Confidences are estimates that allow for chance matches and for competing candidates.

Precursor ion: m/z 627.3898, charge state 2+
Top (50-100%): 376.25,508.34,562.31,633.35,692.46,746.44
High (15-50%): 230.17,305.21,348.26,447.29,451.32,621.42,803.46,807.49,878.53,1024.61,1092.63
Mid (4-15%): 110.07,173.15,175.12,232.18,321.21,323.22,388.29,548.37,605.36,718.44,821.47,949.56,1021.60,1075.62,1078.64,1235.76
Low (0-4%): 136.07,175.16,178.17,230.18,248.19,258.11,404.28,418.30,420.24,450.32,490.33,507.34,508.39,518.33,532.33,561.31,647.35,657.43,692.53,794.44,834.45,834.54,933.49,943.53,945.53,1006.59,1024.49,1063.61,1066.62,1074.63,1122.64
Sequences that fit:
* (tmtpro)-AADALGK(tmtpro) - confident
Modifications: a TMTpro tag on the N-terminus and a TMTpro tag on K7; Calculated monoisotopic mass: 1252.7636 Da; Precursor error: +1.1 ppm; Backbone bonds with an ion: 6 of 6; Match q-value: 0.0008
Fragment annotation: [(258.11, "internal ADA"), (305.21, "intact tag"), (348.26, "a1+"), (376.25, "b1+"), (447.29, "b2+"), (451.32, "y1+"), (490.33, "y2-H2O+"), (508.34, "y2+"), (562.31, "b3+"), (605.36, "a4+"), (621.42, "y3+"), (633.35, "b4+"), (692.46, "y4+"), (718.44, "a5+"), (746.44, "b5+"), (803.46, "b6+"), (807.49, "y5+"), (878.53, "y6+")]

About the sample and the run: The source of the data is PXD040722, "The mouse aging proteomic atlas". Organism(s): Mus musculus. Recorded for this sample: strain: C57BL/6J; genotype: wild type; mixed in run: ages 6, 15, 24 and 30 months. Proteins were digested with trypsin. The instrument was Orbitrap Fusion Lumos.